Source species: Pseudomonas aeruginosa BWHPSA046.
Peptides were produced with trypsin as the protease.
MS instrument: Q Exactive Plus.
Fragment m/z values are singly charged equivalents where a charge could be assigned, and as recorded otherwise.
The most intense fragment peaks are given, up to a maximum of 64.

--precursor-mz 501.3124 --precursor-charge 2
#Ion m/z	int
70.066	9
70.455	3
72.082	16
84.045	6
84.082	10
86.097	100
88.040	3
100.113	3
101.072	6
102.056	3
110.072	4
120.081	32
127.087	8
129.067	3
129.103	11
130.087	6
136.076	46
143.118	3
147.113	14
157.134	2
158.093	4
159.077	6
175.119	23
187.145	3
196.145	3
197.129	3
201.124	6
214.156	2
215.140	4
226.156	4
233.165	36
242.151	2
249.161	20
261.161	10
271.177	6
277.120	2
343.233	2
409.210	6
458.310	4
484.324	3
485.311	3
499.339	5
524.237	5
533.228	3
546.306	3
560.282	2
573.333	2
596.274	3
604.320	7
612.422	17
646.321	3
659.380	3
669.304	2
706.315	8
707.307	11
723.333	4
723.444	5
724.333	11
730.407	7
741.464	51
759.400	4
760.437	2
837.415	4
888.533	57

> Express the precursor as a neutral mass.
Taking the proton mass 1.00728 off the m/z and then multiplying by 2 gives 1000.610 Da.

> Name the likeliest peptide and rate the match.
  IFEIRPVK - 0.99

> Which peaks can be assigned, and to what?
Imm-P 70.066, Imm-V 72.082, Imm-E-H2O 84.045, Imm-K-NH3 84.082, Imm-L/I 86.097, Imm-E 102.056, Imm-F 120.081, y1-H2O 129.103, y1-NH3 130.087, y1 147.113, int PV 197.129, a2 233.165, b2 261.161, int FE 277.120, y3 343.233, y4 499.339, int FEIR 546.306, y5 612.422, y6 741.464, y7 888.533

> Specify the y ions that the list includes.
y1, y3, y4, y5, y6 and y7.

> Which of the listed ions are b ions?
b2.